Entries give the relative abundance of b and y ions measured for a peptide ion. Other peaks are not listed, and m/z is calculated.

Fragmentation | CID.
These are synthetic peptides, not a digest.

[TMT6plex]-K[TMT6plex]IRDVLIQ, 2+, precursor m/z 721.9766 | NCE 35
260.160 1 y2
428.766 6 y7^2
472.313 2 y4
486.324 34 b4^2
535.858 12 b5^2
587.428 15 b1
592.400 41 b6^2
648.942 100 b7^2
700.512 16 b2
743.441 3 y6
856.613 6 b3
971.640 4 b4
1070.709 1 b5
1183.793 6 b6
1296.877 4 b7

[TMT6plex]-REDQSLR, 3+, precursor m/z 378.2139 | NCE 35
175.119 12 y1
193.639 2 b1^2
252.150 1 y4^2
258.161 4 b2^2
288.203 6 y2
309.664 1 y5^2
315.674 100 b3^2
374.185 1 y6^2
386.271 1 b1
423.219 10 b5^2
479.761 12 b6^2
503.294 31 y4
515.314 2 b2
618.321 1 y5
630.341 1 b3

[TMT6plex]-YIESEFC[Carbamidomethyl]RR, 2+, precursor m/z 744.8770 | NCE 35
331.220 4 y2
384.185 3 y5^2
393.234 21 b1
427.701 2 y6^2
491.251 4 y3
492.222 1 y7^2
506.318 18 b2
548.764 4 y8^2
635.360 77 b3
638.319 22 y4
657.821 36 b8^2
722.392 35 b4
767.362 3 y5
851.435 51 b5
854.394 27 y6
983.436 3 y7
998.503 23 b6
1096.520 4 y8
1158.534 7 b7
1314.635 100 b8

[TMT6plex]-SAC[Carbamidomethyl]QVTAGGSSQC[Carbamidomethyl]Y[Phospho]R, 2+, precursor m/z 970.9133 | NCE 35
317.202 12 b1
388.239 14 b2
418.149 7 y2
497.676 2 y8^2
548.270 17 b3
578.179 10 y3
583.718 1 y10^2
633.253 2 y11^2
676.329 66 b4
706.238 3 y4
775.397 100 b5
777.297 11 y13^2
793.270 26 y5
812.816 2 y14^2
876.445 80 b6
880.302 28 y6
937.323 31 y7
947.482 83 b7
994.345 64 y8
1004.503 29 b8
1061.525 22 b9
1065.382 44 y9
1148.557 30 b10
1166.430 78 y10
1235.589 12 b11
1265.498 23 y11
1363.647 12 b12
1523.678 5 b13
1553.587 5 y13
1624.624 8 y14
1766.708 8 b14

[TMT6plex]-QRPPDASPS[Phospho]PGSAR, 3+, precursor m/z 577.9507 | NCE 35
175.119 6 y1
244.135 2 y5^2
246.156 2 y2
257.669 2 b2^2
327.634 1 y6^2
333.188 2 y3
358.229 4 b1
376.160 18 y7^2
390.210 2 y4
412.235 64 b5^2
419.676 3 y8^2
447.753 9 b6^2
455.195 4 y9^2
487.262 100 y5
491.269 55 b7^2
512.708 5 y10^2
514.330 14 b2
539.796 91 b8^2
561.235 33 y11^2
611.383 2 b3
623.295 9 b9^2
654.261 6 y6
687.812 7 y13^2
700.332 8 b11^2
708.435 2 b4
743.848 10 b12^2
751.313 8 y7
779.367 8 b13^2
823.462 3 b5
838.345 2 y8
894.500 2 b6
909.383 5 y9
981.531 5 b7

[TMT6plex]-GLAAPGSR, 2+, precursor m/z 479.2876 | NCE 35
175.119 19 y1
244.135 2 y5^2
262.151 4 y2
287.192 7 b1
319.172 2 y3
336.195 1 y7^2
400.276 22 b2
416.225 26 y4
487.262 9 y5
542.350 100 b4
558.299 24 y6
639.403 8 b5
671.383 9 y7
696.424 11 b6
783.456 26 b7

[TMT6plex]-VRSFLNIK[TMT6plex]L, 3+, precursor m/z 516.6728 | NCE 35
243.174 13 b2^2
286.690 10 b3^2
301.726 2 y3^2
329.239 5 b1
360.224 10 b4^2
416.766 20 b5^2
473.787 87 b6^2
485.340 3 b2
488.823 77 y6^2
489.360 100 y2
530.329 15 b7^2
602.444 38 y3
610.390 3 y8^2
708.958 8 b8^2
716.487 28 y4
719.440 3 b4
829.571 5 y5
832.524 5 b5
946.567 12 b6
976.639 8 y6
1059.651 5 b7
1063.671 3 y7

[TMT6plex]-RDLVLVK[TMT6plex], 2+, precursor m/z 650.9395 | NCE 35
344.252 73 y4^2
376.276 100 y1
386.271 60 b1
463.305 7 b6^2
475.344 40 y2
501.298 67 b2
588.428 67 y3
614.382 20 b3
687.497 13 y4
713.451 20 b4
800.581 73 y5
826.535 27 b5
915.608 93 y6
925.603 80 b6